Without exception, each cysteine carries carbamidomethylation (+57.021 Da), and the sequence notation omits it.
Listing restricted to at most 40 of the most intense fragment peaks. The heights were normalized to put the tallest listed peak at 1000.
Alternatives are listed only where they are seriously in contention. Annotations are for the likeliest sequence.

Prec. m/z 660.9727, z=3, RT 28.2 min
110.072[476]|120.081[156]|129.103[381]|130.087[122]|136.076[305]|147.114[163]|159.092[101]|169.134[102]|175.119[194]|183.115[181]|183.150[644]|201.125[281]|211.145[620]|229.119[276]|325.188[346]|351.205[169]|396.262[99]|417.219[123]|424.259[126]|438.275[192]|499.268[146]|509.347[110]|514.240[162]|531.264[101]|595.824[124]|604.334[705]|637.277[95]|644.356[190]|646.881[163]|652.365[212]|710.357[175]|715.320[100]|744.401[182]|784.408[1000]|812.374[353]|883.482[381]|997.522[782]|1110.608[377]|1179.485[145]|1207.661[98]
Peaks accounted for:
mz,ion
147.11,y1 +K
351.21,y3 +FG
1179.49,y9
715.32,y11 2+ +HI
812.37,y13 2+ +PP
229.12,b2 +LD
129.10,y1-H2O
130.09,y1-NH3
784.41,b7-H2O
201.13,a2
110.07,imm(H)
120.08,imm(F)
159.09,imm(W)
Peptide call: LDEPPHICWDETHFGK
Conf.: 0.90
Close rivals: none in contention
Precursor mass error: +6.4 ppm; Backbone bonds with an ion: 6 of 15; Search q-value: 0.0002; Taxon: Homo sapiens; Order not shown by the fragments: L1-D2, H6-I7, C8-H13, F14-G15

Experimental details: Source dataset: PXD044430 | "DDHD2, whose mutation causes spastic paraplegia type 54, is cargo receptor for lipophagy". Sample from Homo sapiens. The proteins were cleaved with trypsin. Acquisition details: instrument Orbitrap Fusion Lumos, fragmentation HCD.